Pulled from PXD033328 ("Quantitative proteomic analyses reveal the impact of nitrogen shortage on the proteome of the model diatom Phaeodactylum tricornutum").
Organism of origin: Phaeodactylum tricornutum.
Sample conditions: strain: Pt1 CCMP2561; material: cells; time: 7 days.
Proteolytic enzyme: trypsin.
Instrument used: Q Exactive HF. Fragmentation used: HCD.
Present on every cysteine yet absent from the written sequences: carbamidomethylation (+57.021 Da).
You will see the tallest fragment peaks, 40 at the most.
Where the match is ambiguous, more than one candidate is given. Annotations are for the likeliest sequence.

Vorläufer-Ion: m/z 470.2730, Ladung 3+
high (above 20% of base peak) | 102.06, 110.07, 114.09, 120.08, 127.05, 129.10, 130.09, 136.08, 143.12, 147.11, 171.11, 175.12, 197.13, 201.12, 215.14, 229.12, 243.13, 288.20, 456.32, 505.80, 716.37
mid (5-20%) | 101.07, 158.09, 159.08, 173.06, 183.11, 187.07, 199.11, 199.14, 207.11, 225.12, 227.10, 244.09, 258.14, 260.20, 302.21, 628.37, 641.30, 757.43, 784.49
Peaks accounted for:
147.11: y1 +K
260.20: y2 +L
456.32: y4 +PV
784.49: y7 +EAK
505.80: y9²⁺ +PE
229.12: b2 +VE
129.10: y1-H2O
130.09: y1-NH3
201.12: a2
258.14: a3
102.06: imm E
Leading candidate: VEGLPEEAKPVLK
Probability: 0.99
Modifications: none
Chemical formula: C64H109N15O20
Mass error: -0.1 ppm
Matched intensity: 34%
Cleavages seen: 6 of 12
Observed mass: 1407.797 Da
Order not shown by the fragments: V1-E2, G3-L4, P5-E6, E7-K9, P10-V11